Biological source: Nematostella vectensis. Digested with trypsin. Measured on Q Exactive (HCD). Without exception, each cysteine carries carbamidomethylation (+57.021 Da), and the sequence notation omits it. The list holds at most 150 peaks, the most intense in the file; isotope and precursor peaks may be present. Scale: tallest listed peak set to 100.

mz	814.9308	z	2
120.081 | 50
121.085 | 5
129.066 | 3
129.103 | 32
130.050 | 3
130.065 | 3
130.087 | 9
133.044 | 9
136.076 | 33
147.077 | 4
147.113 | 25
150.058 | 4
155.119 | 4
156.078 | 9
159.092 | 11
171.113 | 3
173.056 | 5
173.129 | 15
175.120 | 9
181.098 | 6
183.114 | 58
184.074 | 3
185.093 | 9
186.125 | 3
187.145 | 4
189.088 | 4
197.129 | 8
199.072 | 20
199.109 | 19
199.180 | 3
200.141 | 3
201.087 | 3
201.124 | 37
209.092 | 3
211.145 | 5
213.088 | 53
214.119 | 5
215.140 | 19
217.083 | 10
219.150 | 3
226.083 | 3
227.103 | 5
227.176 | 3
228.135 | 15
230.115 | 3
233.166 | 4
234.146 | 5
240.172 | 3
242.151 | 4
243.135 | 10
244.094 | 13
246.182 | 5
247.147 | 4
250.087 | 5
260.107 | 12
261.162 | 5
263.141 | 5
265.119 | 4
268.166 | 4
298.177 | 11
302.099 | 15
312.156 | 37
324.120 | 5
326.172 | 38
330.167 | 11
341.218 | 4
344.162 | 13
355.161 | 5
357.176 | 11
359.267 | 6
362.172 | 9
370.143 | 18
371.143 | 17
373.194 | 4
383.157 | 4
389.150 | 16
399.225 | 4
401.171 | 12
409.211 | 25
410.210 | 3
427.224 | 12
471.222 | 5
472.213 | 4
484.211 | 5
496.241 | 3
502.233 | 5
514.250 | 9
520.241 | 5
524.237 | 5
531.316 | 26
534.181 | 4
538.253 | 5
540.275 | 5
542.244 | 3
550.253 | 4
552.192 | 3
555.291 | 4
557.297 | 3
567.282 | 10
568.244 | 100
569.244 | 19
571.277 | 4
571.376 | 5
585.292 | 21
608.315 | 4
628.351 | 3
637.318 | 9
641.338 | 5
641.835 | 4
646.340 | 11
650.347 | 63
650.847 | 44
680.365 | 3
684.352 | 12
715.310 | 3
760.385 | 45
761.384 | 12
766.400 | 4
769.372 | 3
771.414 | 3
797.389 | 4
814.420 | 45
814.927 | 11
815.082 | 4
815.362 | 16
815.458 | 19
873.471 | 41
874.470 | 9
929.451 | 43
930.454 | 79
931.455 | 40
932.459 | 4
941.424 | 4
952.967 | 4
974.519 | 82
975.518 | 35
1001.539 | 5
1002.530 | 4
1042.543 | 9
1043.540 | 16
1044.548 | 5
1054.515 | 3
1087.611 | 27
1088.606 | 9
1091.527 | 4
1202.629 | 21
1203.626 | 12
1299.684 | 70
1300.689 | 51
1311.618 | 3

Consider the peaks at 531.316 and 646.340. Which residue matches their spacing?
The spacing of 115.024 matches aspartate (D), whose residue mass is 115.027.

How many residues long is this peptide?
Peptide length = 15 residues.

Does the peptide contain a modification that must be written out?
No.

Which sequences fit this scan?
LSEPDITLNDGDLVK
Assignment confidence: firm, 99%

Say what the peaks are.
974.519 (y9), 1299.684 (y12), 650.347 (y12++), 183.114 (b2-H2O), 213.088 (int. PD), 1300.689 (y12 isotope), 760.385 (y7), 650.847 (y12++ isotope), 873.471 (y8), 326.172 (int. PDI), 312.156 (b3-H2O), 201.124 (b2), 975.518 (y9 isotope), 129.103 (y1-H2O), 1087.611 (y10), 531.316 (y5), 409.211 (b4-H2O), 147.113 (y1), 1202.629 (y11), 199.072 (int. SE-H2O), 215.140 (int. IT), 199.109 (int. EP-CO), 173.129 (a2), 228.135 (int. LN), 427.224 (b4), 401.171 (int. DGDL), 1203.626 (y11 isotope), 761.384 (y7 isotope), 646.340 (y6), 814.927 (precursor++), 330.167 (b3), 217.083 (int. SE), 637.318 (b6-H2O), 874.470 (y8 isotope), 130.087 (y1-NH3), 1088.606 (y10 isotope), 185.093 (int. PD-CO), 514.250 (a5), 197.129 (int. IT-H2O), 359.267 (y3), 524.237 (b5-H2O), 246.182 (y2), 641.338 (y12-H2O++), 173.056 (int. DG), 227.103 (int. EP), 641.835 (y12-H2O++ isotope), 399.225 (a4), 189.088 (int. SE-CO), 187.145 (int. IT-CO), 209.092 (int. EP-H2O), 200.141 (int. LN-CO), 542.244 (b5)

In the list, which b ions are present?
b2, b3, b4 and b5.

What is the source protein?
Peptidase M24 domain-containing protein (NEMVEDRAFT_v1g171629, A7SKM1), residues 97 to 111.

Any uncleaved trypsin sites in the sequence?
No missed sites.